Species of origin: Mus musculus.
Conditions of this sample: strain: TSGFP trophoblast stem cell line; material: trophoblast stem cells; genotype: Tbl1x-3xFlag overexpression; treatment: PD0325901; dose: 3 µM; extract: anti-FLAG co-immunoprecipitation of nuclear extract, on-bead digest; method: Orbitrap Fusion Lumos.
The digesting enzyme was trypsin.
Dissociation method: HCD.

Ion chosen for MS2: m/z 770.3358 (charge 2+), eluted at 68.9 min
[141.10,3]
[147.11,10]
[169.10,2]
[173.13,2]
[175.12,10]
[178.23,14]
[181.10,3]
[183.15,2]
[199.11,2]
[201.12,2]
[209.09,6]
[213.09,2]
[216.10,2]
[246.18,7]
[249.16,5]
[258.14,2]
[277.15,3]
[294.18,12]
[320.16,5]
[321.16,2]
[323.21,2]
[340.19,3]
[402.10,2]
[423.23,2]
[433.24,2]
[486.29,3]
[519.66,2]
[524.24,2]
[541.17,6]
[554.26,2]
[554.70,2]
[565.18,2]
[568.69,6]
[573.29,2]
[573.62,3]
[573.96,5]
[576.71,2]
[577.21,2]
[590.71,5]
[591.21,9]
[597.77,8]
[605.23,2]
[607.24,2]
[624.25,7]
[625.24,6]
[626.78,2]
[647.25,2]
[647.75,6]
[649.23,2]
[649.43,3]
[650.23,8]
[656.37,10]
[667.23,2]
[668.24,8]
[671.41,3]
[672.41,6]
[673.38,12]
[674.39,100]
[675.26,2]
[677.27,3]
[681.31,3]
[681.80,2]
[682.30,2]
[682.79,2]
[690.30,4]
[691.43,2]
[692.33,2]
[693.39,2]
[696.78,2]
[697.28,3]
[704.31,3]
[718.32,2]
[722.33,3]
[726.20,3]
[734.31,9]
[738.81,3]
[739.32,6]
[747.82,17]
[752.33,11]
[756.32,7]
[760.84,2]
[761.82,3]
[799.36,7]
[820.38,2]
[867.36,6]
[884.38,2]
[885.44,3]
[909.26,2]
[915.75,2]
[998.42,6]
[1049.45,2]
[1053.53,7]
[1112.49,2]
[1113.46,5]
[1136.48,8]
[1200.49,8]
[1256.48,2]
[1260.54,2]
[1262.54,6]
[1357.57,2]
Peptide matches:
- EPISDNQGM[Oxidation]EEFK, 0.90
PTMs: oxidation on M9 | Calculated monoisotopic mass: 1538.6559 Da | Error: +0.8 ppm | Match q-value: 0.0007 | Source protein: Proliferation marker protein Ki-67 (Mki67, E9PVX6) | Location: 2589-2601 | Species: Mus musculus | Observed mass: 1538.657 Da | Residues the ladder does not order: E1-I3, G8-E10
Assigned peaks:
| m/z | ion |
|---|---|
| 147.11 | y1+ |
| 199.11 | a2+ |
| 209.09 | b2-H2O+ |
| 277.15 | y2-NH3+ |
| 294.18 | y2+ |
| 340.19 | b3+ |
| 423.23 | y3+ |
| 524.24 | b5-H2O+ |
| 692.33 | y6-CH4SO+ |
| 756.32 | y6+ |
| 761.82 | precursor-NH3++ |
| 820.38 | y7-CH4SO+ |
| 867.36 | y7-NH3+ |
| 884.38 | y7+ |
| 998.42 | y8+ |
| 1049.45 | y9-CH4SO+ |
| 1113.46 | y9+ |
| 1136.48 | y10-CH4SO+ |
| 1200.49 | y10+ |